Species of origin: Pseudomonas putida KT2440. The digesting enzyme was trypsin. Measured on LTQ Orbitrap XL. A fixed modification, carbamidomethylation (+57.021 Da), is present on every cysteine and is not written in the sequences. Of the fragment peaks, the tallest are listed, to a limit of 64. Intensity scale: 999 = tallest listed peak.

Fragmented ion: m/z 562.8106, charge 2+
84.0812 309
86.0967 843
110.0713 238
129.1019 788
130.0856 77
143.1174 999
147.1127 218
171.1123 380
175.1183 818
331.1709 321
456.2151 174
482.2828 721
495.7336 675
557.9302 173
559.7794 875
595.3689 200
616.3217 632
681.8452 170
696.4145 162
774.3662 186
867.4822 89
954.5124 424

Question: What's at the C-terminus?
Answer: R, arginine.

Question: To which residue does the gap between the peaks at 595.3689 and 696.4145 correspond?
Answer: The gap is 101.0456, which matches threonine (T), residue mass 101.0477.

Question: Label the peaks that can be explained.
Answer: 86.0967 -> imm. L/I, 110.0713 -> imm. H, 143.1174 -> a2, 171.1123 -> b2, 175.1183 -> y1, 482.2828 -> y4, 595.3689 -> y5, 696.4145 -> y6, 867.4822 -> y8, 954.5124 -> y9

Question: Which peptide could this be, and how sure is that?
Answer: GLSGNTIGLHR
Confidence in the match: very strong
Other contenders: nothing close

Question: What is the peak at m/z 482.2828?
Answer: At m/z 482.2828 the ion is y4, which denotes the last 4 residues (GLHR), charge 1+.